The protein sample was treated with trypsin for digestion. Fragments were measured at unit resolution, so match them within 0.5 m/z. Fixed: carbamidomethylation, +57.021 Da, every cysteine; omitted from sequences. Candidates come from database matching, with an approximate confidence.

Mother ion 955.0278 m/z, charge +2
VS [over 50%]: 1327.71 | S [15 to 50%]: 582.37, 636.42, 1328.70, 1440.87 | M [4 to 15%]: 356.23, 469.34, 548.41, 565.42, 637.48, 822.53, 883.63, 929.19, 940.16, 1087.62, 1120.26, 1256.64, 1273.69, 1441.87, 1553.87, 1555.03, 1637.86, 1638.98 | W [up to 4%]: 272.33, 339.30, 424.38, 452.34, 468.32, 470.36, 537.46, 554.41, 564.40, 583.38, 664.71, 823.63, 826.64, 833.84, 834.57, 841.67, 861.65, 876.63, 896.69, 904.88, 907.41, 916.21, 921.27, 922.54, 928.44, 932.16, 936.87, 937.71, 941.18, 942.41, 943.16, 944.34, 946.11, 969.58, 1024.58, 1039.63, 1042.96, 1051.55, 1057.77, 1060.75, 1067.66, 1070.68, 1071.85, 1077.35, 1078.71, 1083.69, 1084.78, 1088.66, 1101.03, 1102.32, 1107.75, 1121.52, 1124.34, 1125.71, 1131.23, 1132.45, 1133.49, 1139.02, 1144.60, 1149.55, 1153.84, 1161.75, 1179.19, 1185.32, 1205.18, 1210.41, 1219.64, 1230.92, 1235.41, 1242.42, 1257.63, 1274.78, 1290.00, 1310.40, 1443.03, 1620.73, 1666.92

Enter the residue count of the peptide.
Residues: 16.

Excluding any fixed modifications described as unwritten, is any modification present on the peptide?
No reportable modification.

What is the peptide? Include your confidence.
1. NQILLPFNFWPAPVPR	99%

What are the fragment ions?
y11 1327.71 | y11 iso1 1328.70 | y6 636.42 | y12 1440.87 | b5 582.37 | b4 469.34 | b10 1273.69 | b3 356.23 | y7 822.53 | y13 1553.87 | b9 1087.62 | b5-NH3 565.42 | b14 1637.86 | b14 iso1 1638.98 | y6 iso1 637.48 | y13 iso1 1555.03 | b10-NH3 1256.64 | a5 554.41 | y8 969.58 | b10 iso1 1274.78 | y7 iso1 823.63 | y9 1083.69 | b4-NH3 452.34 | y9 iso1 1084.78 | y4 468.32 | y14 1666.92 | b9 iso1 1088.66 | b5 iso1 583.38 | b8-H2O 922.54 | b10-NH3 iso1 1257.63 | b3-NH3 339.30 | y2 272.33 | prec-H2O²⁺ 946.11 | b4 iso1 470.36

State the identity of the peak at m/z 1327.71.
mz=1327.71; ion=y11; description=the last 11 residues (PFNFWPAPVPR), charge 1+

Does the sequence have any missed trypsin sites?
No missed cleavages.

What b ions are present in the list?
b3, b4, b5, b9, b10 and b14.

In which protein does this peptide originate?
NipSnap-like protein 2 (CGI_10018531, K1RW45), residues 40 to 55; it is shared, with other genes numbering 4.